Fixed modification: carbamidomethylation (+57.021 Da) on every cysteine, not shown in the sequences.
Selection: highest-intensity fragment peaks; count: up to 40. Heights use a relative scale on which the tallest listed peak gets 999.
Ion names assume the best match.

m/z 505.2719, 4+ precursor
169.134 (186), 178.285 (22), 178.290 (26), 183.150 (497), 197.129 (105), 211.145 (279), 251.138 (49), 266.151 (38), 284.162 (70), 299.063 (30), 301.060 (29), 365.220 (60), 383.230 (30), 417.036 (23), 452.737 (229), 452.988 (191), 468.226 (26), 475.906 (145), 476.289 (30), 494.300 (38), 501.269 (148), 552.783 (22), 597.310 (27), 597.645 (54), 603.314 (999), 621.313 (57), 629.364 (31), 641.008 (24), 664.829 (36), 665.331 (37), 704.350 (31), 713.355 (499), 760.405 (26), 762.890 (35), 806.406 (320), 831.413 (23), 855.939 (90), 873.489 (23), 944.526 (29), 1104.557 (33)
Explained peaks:
169.134,int(PV-CO)
183.150,a2
197.129,int(PV)
211.145,b2
251.138,y5++
266.151,int(PVS-H2O)
284.162,int(PVS)
383.230,int(PVSV)
452.737,y17++++
452.988,y17++++ M+1
475.906,y13+++
476.289,b5-H2O
494.300,b5
501.269,y5
552.783,y10++
603.314,y17+++
621.313,y11++
629.364,y6
641.008,y18+++
664.829,y12++
665.331,y12++ M+1
704.350,y13-H2O++
713.355,y13++
760.405,y7
762.890,y14++
806.406,y15++
855.939,y16++
873.489,y8
944.526,y9
1104.557,y10
Suggested sequence: PLPVSVPSHCALMKPAADK
Reliability: 99%
Competing matches: -
Precursor error: +4.8 ppm; Backbone bonds with an ion: 14 of 18; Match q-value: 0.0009; From protein: Malonyl CoA-acyl carrier protein transacylase (fabD, Q8X8I7); Taxon: Escherichia coli; Residues the ladder does not order: P15-K19

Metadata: organism=Escherichia coli. Recorded for this sample: fraction: peptide SEC fraction 8. Proteolytic enzyme: trypsin. Precursors were fragmented using HCD; instrument: Orbitrap Fusion Lumos.